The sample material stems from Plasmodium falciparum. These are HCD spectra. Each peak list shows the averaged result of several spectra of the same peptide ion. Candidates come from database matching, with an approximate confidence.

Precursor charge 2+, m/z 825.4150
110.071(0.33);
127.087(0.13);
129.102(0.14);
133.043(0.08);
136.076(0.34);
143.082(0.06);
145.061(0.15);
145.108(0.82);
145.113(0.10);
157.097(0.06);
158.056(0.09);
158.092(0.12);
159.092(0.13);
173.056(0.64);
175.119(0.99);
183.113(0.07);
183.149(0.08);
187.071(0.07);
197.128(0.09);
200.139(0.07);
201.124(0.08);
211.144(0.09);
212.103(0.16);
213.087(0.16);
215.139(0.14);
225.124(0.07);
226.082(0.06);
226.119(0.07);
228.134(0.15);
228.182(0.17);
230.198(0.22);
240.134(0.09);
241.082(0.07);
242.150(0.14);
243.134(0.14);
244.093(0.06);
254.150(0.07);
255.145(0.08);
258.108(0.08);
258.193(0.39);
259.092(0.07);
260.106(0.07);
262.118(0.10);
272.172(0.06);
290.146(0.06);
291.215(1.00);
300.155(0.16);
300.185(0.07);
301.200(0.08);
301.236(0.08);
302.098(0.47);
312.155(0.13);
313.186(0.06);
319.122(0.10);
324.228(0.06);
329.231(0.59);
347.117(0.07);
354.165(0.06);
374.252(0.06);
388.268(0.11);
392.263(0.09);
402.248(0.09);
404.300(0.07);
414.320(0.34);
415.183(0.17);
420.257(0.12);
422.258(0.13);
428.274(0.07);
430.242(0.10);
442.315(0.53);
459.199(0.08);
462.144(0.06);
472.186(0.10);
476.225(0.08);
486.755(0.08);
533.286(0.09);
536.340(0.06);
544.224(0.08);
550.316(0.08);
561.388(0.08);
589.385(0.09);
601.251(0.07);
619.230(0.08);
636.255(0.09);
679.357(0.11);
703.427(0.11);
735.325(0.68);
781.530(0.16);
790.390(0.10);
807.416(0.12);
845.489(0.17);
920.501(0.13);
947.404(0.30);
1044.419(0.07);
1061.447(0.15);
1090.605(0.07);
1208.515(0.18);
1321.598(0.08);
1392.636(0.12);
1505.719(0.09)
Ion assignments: 175.119: y1 +R, 290.146: y2 +D, 476.225: y3 +W, 636.255: y4 +C(+57.02), 735.325: y5 +V, 947.404: y7 +PD, 1061.447: y8 +N, 1208.515: y9 +F, 1321.598: y10 +L, 1392.636: y11 +A, 258.193: b1 +(+144.10)-L, 329.231: b2 +A, 442.315: b3 +L, 589.385: b4 +F, 703.427: b5 +N, 158.092: y1-NH3, 459.199: y3-NH3, 619.230: y4-NH3, 1044.419: y8-NH3, 230.198: a1, 301.236: a2, 414.320: a3, 561.388: a4, 312.155: int. PDV, 462.144: int. C(+57.02)WD, 472.186: int. PDVC(+57.02), 133.043: immonium C(cam), 159.092: immonium W, 145.108: tag ion
What it could be: {"(+144.10)-LALFNPDVC(+57.02)WDR": "secure, 99%"}
Mods: an iTRAQ 4-plex tag on the N-terminus and carbamidomethylation on C9; Formula: C72[13C]3H112N19[15N]O20S; Calculated monoisotopic mass: 1648.8153 Da; Backbone bonds with an ion: 10 of 11; Order not fixed by the main ion series: P6-D7